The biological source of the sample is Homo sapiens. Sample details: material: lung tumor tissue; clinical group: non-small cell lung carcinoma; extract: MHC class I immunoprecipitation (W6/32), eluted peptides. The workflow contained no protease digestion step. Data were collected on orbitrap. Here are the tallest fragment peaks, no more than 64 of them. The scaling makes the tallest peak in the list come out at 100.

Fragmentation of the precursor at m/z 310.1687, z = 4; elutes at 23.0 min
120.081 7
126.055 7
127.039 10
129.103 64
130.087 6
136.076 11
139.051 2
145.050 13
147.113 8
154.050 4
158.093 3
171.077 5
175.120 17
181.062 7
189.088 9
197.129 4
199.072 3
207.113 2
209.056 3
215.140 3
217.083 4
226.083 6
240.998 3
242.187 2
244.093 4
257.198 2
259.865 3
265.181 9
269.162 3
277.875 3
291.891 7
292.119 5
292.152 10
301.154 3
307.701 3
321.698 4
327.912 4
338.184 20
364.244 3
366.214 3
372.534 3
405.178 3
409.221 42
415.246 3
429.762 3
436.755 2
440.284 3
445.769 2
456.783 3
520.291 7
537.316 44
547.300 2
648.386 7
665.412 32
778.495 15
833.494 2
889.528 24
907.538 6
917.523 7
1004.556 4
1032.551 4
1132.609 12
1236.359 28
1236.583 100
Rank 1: SENELKKAYR 99%
Molecular formula: C53H88N16O18; Mass error: -0.4 ppm; Intensity explained: 43%; Bonds covered: 8 of 9; Order taken from the database: S1-E2
Peak assignments:
- imm(Y), 136.076
- y1-NH3, 158.093
- y1, 175.120
- a2, 189.088
- b2-H2O, 199.072
- b2, 217.083
- internal EN-H2O, 226.083
- internal LK, 242.187
- internal EN, 244.093
- internal KK, 257.198
- y4 2+, 269.162
- y2, 338.184
- y3, 409.221
- y4-NH3, 520.291
- y4, 537.316
- y5-NH3, 648.386
- y5, 665.412
- y6, 778.495
- y7-H2O, 889.528
- y7, 907.538
- y8-NH3, 1004.556
- y9-H2O, 1132.609